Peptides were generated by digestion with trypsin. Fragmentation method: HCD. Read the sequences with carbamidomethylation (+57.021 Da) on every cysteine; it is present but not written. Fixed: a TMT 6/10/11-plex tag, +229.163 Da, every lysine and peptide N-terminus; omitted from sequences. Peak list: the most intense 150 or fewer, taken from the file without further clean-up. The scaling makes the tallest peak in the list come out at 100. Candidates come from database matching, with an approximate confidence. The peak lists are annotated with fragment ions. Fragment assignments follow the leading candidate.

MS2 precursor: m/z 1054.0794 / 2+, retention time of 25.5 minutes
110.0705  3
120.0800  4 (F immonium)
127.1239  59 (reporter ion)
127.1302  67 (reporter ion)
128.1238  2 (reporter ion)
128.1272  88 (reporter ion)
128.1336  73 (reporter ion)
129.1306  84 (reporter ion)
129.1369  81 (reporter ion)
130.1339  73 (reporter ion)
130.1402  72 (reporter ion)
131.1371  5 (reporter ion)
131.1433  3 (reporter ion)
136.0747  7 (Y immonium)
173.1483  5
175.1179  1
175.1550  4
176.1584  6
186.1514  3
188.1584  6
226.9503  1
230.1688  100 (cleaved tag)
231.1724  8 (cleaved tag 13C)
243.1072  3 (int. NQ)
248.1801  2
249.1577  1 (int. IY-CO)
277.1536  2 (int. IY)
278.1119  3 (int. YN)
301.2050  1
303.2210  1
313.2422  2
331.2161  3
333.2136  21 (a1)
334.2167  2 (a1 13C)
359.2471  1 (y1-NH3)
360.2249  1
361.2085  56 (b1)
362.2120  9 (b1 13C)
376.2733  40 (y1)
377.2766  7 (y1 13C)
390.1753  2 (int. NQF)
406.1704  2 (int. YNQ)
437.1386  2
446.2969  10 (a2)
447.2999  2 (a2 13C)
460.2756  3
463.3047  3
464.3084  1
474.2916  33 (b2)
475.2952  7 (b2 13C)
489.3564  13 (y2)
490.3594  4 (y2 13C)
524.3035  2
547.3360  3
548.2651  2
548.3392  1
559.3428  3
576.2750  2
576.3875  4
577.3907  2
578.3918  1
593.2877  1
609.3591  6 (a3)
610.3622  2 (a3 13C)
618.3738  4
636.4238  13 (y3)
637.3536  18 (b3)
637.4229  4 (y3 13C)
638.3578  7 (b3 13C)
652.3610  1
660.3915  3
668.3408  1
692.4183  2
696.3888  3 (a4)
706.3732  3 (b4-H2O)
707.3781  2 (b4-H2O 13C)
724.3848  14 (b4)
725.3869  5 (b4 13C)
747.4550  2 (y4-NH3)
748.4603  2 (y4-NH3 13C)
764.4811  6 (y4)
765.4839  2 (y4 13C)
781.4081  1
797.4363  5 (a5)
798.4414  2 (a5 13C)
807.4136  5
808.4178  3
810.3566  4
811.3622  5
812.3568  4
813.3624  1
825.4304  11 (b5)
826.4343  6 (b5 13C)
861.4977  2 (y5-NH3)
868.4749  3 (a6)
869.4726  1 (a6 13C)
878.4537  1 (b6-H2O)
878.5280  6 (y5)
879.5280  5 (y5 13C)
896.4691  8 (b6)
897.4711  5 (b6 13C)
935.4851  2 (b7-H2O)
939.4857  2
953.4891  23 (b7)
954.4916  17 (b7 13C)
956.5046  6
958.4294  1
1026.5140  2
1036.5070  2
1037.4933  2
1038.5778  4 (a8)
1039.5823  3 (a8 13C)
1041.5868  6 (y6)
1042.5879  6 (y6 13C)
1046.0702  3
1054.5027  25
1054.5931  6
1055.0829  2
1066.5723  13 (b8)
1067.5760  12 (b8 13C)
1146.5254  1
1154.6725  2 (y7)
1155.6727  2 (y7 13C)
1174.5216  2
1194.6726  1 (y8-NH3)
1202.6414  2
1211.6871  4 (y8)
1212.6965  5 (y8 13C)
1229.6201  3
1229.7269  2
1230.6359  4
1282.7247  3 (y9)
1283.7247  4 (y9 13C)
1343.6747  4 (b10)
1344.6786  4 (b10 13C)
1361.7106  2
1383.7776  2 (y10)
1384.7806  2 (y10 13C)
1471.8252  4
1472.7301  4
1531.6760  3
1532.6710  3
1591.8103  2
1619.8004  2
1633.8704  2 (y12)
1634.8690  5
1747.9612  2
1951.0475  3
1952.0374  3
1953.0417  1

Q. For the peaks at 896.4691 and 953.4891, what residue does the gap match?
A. Here the gap is 57.0200, a match for glycine (G) with its residue mass of 57.0215.

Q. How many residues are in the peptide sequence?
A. The peptide has 14 residues.

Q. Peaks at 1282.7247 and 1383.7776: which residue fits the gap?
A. Between the peaks lies a gap of 101.0529, matching threonine (T), for which the residue mass is 101.0477.

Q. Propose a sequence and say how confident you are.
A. MIYSTAGLYNQFIK
Confidence: 99%

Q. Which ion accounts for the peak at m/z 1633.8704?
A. The peak at m/z 1633.8704 is y12: the last 12 residues (YSTAGLYNQFIK), charge 1+.